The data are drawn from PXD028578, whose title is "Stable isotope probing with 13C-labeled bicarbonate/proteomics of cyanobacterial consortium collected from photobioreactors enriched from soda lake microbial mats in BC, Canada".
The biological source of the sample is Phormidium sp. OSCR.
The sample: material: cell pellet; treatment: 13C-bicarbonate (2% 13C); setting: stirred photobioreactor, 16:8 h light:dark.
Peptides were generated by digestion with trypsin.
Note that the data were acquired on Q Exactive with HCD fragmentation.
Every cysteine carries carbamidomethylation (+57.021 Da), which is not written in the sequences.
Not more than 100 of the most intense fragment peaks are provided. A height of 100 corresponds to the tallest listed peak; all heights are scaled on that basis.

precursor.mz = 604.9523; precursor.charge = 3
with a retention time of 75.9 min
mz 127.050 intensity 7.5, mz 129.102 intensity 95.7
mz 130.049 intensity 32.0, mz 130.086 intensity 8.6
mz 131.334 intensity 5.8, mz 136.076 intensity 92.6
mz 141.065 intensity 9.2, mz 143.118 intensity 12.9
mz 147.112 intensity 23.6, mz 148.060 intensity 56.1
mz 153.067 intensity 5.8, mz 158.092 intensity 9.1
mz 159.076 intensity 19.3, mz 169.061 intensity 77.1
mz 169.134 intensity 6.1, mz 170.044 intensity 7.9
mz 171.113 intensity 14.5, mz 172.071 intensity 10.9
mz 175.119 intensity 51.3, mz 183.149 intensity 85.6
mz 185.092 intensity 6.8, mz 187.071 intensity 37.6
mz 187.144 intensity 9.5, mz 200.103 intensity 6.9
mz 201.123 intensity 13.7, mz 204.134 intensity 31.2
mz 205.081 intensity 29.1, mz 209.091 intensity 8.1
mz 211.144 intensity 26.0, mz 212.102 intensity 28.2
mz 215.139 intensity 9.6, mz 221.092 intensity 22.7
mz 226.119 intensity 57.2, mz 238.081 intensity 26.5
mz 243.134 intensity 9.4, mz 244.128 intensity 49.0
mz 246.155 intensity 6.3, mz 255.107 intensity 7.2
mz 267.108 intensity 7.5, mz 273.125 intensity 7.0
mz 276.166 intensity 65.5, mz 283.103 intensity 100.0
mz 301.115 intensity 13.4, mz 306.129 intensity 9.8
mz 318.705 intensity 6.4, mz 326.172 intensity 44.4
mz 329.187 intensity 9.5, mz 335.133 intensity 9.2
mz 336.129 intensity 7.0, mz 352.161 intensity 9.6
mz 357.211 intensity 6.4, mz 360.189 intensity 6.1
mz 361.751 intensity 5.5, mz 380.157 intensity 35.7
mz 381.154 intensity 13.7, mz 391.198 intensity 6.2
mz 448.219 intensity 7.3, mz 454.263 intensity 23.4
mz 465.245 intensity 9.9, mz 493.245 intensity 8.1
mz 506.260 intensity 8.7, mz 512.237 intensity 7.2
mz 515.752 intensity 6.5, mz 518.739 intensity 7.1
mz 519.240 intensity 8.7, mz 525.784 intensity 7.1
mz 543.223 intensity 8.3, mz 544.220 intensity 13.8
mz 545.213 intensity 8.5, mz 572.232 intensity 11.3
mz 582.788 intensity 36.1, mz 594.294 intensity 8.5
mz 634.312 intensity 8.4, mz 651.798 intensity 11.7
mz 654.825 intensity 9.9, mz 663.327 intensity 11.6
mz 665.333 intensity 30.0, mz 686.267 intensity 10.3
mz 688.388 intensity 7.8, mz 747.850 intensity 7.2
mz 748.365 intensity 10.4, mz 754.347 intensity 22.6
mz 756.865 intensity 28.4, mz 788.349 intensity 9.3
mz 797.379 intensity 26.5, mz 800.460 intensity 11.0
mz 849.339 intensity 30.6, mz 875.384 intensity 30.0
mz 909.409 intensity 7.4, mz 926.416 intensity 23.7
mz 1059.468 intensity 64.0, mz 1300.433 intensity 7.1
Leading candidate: EGNPIDKPIYNHETGE
ID confidence: 99%
Modifications: none
Theoretical neutral mass: 1811.8326 Da
Precursor mass error: +1.4 ppm
Bonds covered: 11 of 15
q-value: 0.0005
Measured neutral mass: 1811.835 Da
Order taken from the database: E1-G2, P4-I5, P8-I9, H12-E13
Peak assignments:
mz,ion
148.060,y1 +E
205.081,y2 +G
306.129,y3 +T
572.232,y5 +HE
686.267,y6 +N
849.339,y7 +Y
1059.468,y9 +PI
594.294,y10^2+ +K
651.798,y11^2+ +D
756.865,y13^2+ +PI
187.071,b2 +EG
301.115,b3 +N
754.347,b13^2+
130.049,y1-H2O
335.133,y6-NH3^2+
747.850,y13-H2O^2+
748.365,y13-NH3^2+
169.061,b2-H2O
283.103,b3-H2O
380.157,b4-H2O
493.245,b5-H2O
159.076,a2
273.125,a3
326.172,internal PID
357.211,internal IDK
381.154,internal NHE
391.198,internal IYN
454.263,internal PIDK
136.076,Imm-Y